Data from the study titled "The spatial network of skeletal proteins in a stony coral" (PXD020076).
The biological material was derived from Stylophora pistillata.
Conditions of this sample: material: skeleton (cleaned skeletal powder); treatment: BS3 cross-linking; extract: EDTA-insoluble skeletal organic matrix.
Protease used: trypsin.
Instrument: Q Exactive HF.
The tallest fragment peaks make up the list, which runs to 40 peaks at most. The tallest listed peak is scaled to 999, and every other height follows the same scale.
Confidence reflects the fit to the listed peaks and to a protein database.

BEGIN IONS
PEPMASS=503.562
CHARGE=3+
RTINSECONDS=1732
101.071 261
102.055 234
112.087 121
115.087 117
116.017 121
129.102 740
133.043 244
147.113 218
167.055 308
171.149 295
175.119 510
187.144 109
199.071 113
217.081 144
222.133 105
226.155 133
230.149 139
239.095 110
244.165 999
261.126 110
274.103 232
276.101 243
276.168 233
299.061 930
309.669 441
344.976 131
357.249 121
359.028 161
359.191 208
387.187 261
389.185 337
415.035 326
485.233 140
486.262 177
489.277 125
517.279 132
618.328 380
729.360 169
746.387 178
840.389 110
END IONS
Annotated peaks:
244.165	y2
129.102	y1-H2O
309.669	y5^2+
618.328	y5
101.071	Q immonium
133.043	C(cam) immonium
102.055	E immonium
147.113	y1
746.387	y6
729.360	y6-NH3
230.149	b2
226.155	y2-H2O
517.279	y4
357.249	y3
Call: TKDEC(cam)EQTC(cam)LPK
Match probability: 0.99
Modifications: carbamidomethylation on C5 and carbamidomethylation on C9 | Molecular formula: C60H101N17O24S2 | Explained intensity: 43% | Bonds covered: 7 of 11 | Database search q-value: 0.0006 | Protein: Kunitz-type serine protease inhibitor 1 (2, A0A2B4RXI2) | Position in protein: 76-87 | Organism: Stylophora pistillata | Observed mass: 1507.664 Da | Residues whose order the peaks leave open: T1-K2, D3-E6